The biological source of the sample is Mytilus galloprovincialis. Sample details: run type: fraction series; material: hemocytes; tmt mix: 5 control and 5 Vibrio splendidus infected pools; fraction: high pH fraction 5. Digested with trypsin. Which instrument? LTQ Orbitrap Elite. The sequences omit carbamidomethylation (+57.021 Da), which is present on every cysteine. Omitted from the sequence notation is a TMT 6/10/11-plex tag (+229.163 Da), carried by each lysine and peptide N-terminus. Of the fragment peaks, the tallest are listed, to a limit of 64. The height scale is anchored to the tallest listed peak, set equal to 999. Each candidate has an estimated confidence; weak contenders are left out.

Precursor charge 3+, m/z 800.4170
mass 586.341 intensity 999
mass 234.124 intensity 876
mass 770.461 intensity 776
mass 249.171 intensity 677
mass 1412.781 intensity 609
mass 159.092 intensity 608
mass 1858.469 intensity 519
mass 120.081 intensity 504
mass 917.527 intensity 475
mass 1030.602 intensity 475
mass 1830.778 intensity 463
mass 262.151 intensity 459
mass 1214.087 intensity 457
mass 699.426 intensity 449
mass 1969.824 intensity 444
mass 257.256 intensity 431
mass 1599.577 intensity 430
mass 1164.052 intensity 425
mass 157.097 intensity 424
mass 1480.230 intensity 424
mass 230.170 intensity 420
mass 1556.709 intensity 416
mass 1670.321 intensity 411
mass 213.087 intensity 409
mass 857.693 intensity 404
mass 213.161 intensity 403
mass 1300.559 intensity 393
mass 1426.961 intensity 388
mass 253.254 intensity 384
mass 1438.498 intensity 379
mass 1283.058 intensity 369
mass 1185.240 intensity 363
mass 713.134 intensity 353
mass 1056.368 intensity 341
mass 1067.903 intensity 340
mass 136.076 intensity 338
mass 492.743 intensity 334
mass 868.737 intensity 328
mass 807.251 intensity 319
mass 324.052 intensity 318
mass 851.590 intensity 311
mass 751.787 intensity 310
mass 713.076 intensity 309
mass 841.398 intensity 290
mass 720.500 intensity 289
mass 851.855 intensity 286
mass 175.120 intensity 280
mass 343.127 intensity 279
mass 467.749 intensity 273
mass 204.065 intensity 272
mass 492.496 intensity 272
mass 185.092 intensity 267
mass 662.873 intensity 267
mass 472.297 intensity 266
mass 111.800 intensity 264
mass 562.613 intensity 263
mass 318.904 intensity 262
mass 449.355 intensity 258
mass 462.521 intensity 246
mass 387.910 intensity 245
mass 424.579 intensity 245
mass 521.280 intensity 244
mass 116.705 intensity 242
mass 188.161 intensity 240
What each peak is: Imm-F at 120.081, Imm-Y at 136.076, y1 at 175.120, tag ion at 230.170, y2 at 262.151, b2 at 472.297, b3 at 586.341, b4 at 699.426, b5 at 770.461, y7 at 841.398, b6 at 917.527, b7 at 1030.602, b11-H2O at 1412.781
Top candidate: EINIAFLPSESQTYSLDSR
Certainty: confident
Theoretical neutral mass: 2398.2219 Da; Error: +3.0 ppm; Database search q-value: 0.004; Stretches of unproven order: E1-I2, P8-Q12, T13-D17